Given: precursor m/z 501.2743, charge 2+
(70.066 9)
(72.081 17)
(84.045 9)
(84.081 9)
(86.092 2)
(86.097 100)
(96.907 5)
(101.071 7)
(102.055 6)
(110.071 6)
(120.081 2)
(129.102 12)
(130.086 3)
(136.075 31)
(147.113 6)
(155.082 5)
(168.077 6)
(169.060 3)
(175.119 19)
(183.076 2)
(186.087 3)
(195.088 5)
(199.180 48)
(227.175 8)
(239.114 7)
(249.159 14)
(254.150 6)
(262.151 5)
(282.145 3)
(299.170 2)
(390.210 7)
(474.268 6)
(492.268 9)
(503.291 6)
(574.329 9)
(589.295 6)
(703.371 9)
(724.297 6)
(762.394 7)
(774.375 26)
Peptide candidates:
1. QGIEALQSR 0.99
Mods: none
Mass error: +3.9 ppm
Matched intensity: 45%
Bonds covered: 7 of 8
Observed mass: 1000.534 Da
Marked peaks: y1 (175.119), y2 (262.151), y3 (390.210), y4 (503.291), y5 (574.329), y6 (703.371), b2 (186.087), b3 (299.170), b2-H2O (168.077), b2-NH3 (169.060), b3-NH3 (282.145), a1 (101.071), parent-H2O 2+ (492.268), E-H2O immonium (84.045), L/I immonium (86.097), E immonium (102.055)

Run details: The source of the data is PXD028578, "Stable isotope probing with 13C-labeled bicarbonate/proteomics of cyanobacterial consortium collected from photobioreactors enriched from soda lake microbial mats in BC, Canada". Conditions of this sample: organism: cyanobacterial consortium (Candidatus Phormidium alkaliphilum with heterotrophic bacteria); material: cell pellet; treatment: 13C-bicarbonate (2% 13C); setting: stirred photobioreactor, 16:8 h light:dark. Proteolysis was carried out with trypsin. Which instrument and fragmentation? Q Exactive and HCD.